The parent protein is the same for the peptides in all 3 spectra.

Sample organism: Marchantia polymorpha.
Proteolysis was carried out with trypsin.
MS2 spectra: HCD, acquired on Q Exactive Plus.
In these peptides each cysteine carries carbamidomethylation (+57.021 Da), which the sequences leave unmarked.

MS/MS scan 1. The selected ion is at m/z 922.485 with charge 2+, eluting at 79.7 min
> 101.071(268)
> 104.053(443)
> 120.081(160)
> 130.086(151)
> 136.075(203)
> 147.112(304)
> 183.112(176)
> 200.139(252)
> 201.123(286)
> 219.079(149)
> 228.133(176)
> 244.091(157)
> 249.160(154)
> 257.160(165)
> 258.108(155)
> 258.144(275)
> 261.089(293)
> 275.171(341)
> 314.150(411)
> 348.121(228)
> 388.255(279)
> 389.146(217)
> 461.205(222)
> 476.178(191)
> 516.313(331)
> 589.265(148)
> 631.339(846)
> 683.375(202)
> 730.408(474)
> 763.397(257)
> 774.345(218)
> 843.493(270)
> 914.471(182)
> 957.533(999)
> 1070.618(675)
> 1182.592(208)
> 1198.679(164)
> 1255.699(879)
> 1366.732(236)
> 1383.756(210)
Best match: ISMEQGQINLVDQIQK
Conf.: 99%
Ions assigned:
> 101.071(268) immonium Q
> 104.053(443) immonium M
> 120.081(160) none
> 130.086(151) y1-17
> 136.075(203) none
> 147.112(304) y1
> 183.112(176) b2-18
> 200.139(252) internal-IN-28
> 201.123(286) b2
> 219.079(149) internal-SM
> 228.133(176) internal-IN
> 244.091(157) internal-DQ
> 249.160(154) none
> 257.160(165) y2-18
> 258.108(155) internal-EQ
> 258.144(275) y2-17
> 261.089(293) internal-ME
> 275.171(341) y2
> 314.150(411) b3-18
> 348.121(228) internal-SME
> 388.255(279) y3
> 389.146(217) internal-MEQ
> 461.205(222) b4
> 476.178(191) internal-SMEQ
> 516.313(331) y4
> 589.265(148) b5
> 631.339(846) y5
> 683.375(202) y12-18^2
> 730.408(474) y6
> 763.397(257) none
> 774.345(218) b7
> 843.493(270) y7
> 914.471(182) none
> 957.533(999) y8
> 1070.618(675) y9
> 1182.592(208) none
> 1198.679(164) y10
> 1255.699(879) y11
> 1366.732(236) y12-17
> 1383.756(210) y12

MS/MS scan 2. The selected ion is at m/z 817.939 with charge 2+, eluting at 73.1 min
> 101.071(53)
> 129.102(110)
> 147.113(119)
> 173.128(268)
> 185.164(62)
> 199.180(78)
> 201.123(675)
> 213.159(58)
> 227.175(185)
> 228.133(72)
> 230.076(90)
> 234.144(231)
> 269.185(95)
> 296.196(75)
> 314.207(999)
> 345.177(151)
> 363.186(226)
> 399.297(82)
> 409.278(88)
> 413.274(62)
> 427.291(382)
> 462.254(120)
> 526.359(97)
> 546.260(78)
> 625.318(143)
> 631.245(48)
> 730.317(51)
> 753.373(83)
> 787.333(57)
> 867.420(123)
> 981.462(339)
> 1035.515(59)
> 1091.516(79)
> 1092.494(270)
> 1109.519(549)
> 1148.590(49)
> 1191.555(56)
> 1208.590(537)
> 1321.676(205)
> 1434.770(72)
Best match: SLLLVQNNQYVESK
Conf.: 99%
Ions assigned:
> 101.071(53) immonium Q
> 129.102(110) y1-18
> 147.113(119) y1
> 173.128(268) a2
> 185.164(62) internal-LV-28
> 199.180(78) internal-LL-28
> 201.123(675) b2
> 213.159(58) internal-LV
> 227.175(185) internal-LL
> 228.133(72) internal-VQ
> 230.076(90) none
> 234.144(231) y2
> 269.185(95) none
> 296.196(75) b3-18
> 314.207(999) b3
> 345.177(151) y3-18
> 363.186(226) y3
> 399.297(82) a4
> 409.278(88) b4-18
> 413.274(62) none
> 427.291(382) b4
> 462.254(120) y4
> 526.359(97) b5
> 546.260(78) y9-18^2
> 625.318(143) y5
> 631.245(48) none
> 730.317(51) none
> 753.373(83) y6
> 787.333(57) none
> 867.420(123) y7
> 981.462(339) y8
> 1035.515(59) none
> 1091.516(79) y9-18
> 1092.494(270) y9-17
> 1109.519(549) y9
> 1148.590(49) none
> 1191.555(56) y10-17
> 1208.590(537) y10
> 1321.676(205) y11
> 1434.770(72) none

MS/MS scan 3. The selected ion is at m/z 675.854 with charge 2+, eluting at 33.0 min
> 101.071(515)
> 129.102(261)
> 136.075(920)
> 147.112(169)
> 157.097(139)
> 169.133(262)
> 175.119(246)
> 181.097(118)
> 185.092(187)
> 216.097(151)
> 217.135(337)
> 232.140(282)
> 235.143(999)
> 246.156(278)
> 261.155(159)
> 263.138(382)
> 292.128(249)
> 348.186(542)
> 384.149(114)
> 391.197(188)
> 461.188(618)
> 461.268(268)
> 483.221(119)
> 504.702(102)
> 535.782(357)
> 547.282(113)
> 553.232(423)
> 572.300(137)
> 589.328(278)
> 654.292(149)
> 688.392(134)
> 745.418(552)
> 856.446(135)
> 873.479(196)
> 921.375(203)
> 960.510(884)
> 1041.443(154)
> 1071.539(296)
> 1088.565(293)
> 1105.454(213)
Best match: VYQSQGVQISNK
Conf.: 99%
Ions assigned:
> 101.071(515) immonium Q
> 129.102(261) y1-18
> 136.075(920) immonium Y
> 147.112(169) y1
> 157.097(139) internal-GV
> 169.133(262) none
> 175.119(246) none
> 181.097(118) none
> 185.092(187) none
> 216.097(151) internal-QS
> 217.135(337) none
> 232.140(282) none
> 235.143(999) a2
> 246.156(278) none
> 261.155(159) y2
> 263.138(382) b2
> 292.128(249) internal-YQ
> 348.186(542) y3
> 384.149(114) none
> 391.197(188) b3
> 461.188(618) none
> 461.268(268) y4
> 483.221(119) none
> 504.702(102) none
> 535.782(357) y10-18^2
> 547.282(113) none
> 553.232(423) none
> 572.300(137) y5-17
> 589.328(278) y5
> 654.292(149) none
> 688.392(134) y6
> 745.418(552) y7
> 856.446(135) y8-17
> 873.479(196) y8
> 921.375(203) none
> 960.510(884) y9
> 1041.443(154) none
> 1071.539(296) y10-17
> 1088.565(293) y10
> 1105.454(213) none

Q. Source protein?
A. DNA-directed RNA polymerase subunit beta'' (rpoC2, P06274).

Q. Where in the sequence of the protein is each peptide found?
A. SLLLVQNNQYVESK (402-415), ISMEQGQINLVDQIQK (1185-1200), VYQSQGVQISNK (1201-1212).

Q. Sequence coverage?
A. The sequence coverage is 42 of 1386 residues, equal to 3%.